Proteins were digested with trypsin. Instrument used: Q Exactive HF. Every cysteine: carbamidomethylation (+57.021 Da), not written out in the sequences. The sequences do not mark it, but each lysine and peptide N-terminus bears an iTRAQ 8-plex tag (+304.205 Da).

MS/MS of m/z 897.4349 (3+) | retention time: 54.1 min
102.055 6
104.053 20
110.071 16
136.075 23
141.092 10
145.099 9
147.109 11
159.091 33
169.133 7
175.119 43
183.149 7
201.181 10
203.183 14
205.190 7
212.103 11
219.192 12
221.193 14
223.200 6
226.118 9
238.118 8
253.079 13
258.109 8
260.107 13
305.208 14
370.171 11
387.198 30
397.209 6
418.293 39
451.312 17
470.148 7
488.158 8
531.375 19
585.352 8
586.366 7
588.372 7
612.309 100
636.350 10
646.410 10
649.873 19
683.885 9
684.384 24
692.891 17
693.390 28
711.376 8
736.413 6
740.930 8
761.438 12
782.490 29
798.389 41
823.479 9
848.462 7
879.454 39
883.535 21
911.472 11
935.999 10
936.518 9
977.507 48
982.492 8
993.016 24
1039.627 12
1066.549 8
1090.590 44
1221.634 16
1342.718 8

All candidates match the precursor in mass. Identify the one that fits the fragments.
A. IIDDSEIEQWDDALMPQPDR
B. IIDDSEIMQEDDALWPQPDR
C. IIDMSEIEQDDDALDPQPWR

B, i.e. IIDDSEIMQEDDALWPQPDR. Totals of matched b and y ions: 10 for A, 13 for B and 7 for C.

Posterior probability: 0.99
Fragment ions: 102.06 is immonium E, 104.05 is immonium M, 159.09 is immonium W, 175.12 is y1, 226.12 is PQ internal, 258.11 is QE internal, 260.11 is MQ internal, 370.17 is y3-NH3, 387.20 is y3, 418.29 is b1, 488.16 is QEDD internal, 531.38 is b2, 612.31 is y5, 646.41 is b3, 761.44 is b4, 798.39 is y6, 848.46 is b5, 911.47 is y7, 977.51 is b6, 1090.59 is b7, 1221.63 is b8